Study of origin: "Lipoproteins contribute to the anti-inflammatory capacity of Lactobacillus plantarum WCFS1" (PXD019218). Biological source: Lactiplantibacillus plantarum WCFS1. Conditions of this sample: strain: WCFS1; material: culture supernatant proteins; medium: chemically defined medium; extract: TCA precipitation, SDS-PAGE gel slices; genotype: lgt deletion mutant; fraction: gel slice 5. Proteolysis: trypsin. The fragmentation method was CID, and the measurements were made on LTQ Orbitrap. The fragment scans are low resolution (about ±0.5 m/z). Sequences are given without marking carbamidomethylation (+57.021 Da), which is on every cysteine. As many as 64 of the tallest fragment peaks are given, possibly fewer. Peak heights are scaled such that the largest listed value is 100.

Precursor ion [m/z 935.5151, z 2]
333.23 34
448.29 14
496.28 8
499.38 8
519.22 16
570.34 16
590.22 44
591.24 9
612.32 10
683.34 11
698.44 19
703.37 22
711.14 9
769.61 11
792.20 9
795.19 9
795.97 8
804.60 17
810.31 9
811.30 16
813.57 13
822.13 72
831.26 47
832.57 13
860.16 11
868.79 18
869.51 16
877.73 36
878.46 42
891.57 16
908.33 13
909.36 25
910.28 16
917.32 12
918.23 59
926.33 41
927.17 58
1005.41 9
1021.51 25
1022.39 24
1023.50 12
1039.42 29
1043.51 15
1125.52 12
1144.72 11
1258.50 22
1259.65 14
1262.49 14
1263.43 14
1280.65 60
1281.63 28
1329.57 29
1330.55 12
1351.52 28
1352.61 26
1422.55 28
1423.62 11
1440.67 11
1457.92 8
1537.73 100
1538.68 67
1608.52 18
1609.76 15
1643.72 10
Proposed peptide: VQGQQANTVIKIAADAKD, 99%
PTMs: none; Precursor mass error: +10.7 ppm; Backbone bonds with an ion: 12 of 17; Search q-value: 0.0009; Protein's organism: Lactiplantibacillus plantarum; Order taken from the database: V1-Q2, G3-Q4, V9-I10, A16-D18
Annotated peaks:
333.23 34 y3
448.29 14 y4
496.28 8 unknown
499.38 8 unknown
519.22 16 y5
570.34 16 unknown
590.22 44 y6
591.24 9 y6 13C
612.32 10 b6
683.34 11 unknown
698.44 19 unknown
703.37 22 y7
711.14 9 unknown
769.61 11 unknown
792.20 9 unknown
795.19 9 unknown
795.97 8 unknown
804.60 17 unknown
810.31 9 b8-NH3
811.30 16 unknown
813.57 13 unknown
822.13 72 y16(2+)
831.26 47 y8
832.57 13 unknown
860.16 11 unknown
868.79 18 unknown
869.51 16 unknown
877.73 36 unknown
878.46 42 unknown
891.57 16 unknown
908.33 13 b9-H2O
909.36 25 b9-NH3
910.28 16 b9-NH3 13C
917.32 12 unknown
918.23 59 unknown
926.33 41 unknown
927.17 58 unknown
1005.41 9 unknown
1021.51 25 b10-H2O
1022.39 24 unknown
1023.50 12 unknown
1039.42 29 b10
1043.51 15 y10
1125.52 12 unknown
1144.72 11 y11
1258.50 22 y12
1259.65 14 y12 13C
1262.49 14 b12-H2O
1263.43 14 b12-H2O 13C
1280.65 60 b12
1281.63 28 b12 13C
1329.57 29 y13
1330.55 12 y13 13C
1351.52 28 b13
1352.61 26 b13 13C
1422.55 28 b14
1423.62 11 b14 13C
1440.67 11 y14-NH3
1457.92 8 y14
1537.73 100 b15
1538.68 67 b15 13C
1608.52 18 unknown
1609.76 15 unknown
1643.72 10 unknown